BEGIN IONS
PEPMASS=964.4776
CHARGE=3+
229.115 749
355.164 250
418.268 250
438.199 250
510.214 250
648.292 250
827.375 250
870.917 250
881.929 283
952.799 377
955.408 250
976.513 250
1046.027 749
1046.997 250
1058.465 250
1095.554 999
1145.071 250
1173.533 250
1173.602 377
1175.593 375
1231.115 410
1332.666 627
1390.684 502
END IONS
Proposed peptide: VETTDGVVQLSGTVDSQAQSDRAESIAK (0.90)
Mods: none
Calculated mass: 2890.4156 Da
Error: -1.6 ppm
Matched intensity: 60%
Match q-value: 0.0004
Protein match: Osmotically-inducible protein Y (osmY, P0AFH8)
Precursor neutral mass: 2890.411 Da
Order not fixed by the main ion series: V1-E2, Q9-S11, G12-D15, S16-Q17, A18-Q19, S20-E24, S25-K28
Assignments:
229.115  b2
418.268  y4
881.929  y17++
976.513  y9
1046.027  y20++
1095.554  y21++
1145.071  y22++
1173.602  y23++
1175.593  y11
1231.115  y24++
1390.684  y13

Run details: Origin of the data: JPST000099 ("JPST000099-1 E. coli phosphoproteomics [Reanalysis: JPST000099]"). Source species: Escherichia coli. Recorded for this sample: extract: phosphopeptide enrichment. Digested with trypsin. Run on TripleTOF 5600.